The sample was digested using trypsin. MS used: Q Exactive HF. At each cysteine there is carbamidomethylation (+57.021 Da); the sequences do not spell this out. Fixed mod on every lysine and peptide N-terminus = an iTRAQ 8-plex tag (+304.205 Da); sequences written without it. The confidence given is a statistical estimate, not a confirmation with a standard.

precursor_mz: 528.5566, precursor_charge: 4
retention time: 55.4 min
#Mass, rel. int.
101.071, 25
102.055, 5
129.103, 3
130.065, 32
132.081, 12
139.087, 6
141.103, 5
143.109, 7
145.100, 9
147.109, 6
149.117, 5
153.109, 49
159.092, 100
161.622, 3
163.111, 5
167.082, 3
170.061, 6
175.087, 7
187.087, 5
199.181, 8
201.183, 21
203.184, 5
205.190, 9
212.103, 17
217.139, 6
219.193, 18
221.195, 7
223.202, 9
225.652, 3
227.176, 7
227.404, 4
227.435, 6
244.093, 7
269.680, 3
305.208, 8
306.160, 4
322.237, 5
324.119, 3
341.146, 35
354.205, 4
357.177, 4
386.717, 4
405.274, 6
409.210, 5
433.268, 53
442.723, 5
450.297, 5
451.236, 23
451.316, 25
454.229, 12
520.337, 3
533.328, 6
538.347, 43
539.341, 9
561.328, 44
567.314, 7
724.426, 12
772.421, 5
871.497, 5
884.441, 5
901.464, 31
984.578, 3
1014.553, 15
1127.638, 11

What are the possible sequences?
- QQPNEILIFWSK, probability 99%

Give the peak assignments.
imm Q: 101.071
imm E: 102.055
imm W: 159.092
internal IL-CO: 199.181
internal PN: 212.103
internal IL: 227.176
internal NE: 244.093
y2++: 269.680
internal PNE: 341.146
y3-NH3++: 354.205
internal NEI: 357.177
a1: 405.274
b1: 433.268
y1: 451.316
internal PNEI: 454.229
y2-H2O: 520.337
a2: 533.328
y2: 538.347
b2: 561.328
internal PNEIL: 567.314
y3: 724.426
b4: 772.421
y4: 871.497
b5-NH3: 884.441
b5: 901.464
y5: 984.578
b6: 1014.553
b7: 1127.638